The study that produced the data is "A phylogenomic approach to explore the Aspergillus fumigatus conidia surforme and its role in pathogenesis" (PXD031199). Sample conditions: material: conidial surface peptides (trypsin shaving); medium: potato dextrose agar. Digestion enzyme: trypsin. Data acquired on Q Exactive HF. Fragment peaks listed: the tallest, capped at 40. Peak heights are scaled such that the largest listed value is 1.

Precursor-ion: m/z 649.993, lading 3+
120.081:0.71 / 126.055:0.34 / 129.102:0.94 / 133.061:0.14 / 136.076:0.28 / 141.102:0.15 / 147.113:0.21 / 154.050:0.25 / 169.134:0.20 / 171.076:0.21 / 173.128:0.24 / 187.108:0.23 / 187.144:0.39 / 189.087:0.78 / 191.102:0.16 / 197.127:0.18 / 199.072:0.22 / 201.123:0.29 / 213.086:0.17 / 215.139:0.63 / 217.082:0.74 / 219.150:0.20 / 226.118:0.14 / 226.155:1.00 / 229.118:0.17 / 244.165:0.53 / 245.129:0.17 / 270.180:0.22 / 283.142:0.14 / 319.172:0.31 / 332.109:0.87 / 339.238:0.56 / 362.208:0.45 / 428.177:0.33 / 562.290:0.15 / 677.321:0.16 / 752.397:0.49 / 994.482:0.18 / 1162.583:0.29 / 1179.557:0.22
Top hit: LDKGGSIDPAGFLDKDGSR
Assignment confidence: 90%
PTMs: none
Monoisotopic mass: 1946.9698 Da
Explained intensity: 15%
Peak labels: 319.172 y3, 562.290 y5, 677.321 y6, 1162.583 y11, 229.118 b2, 201.123 a2, 120.081 imm. F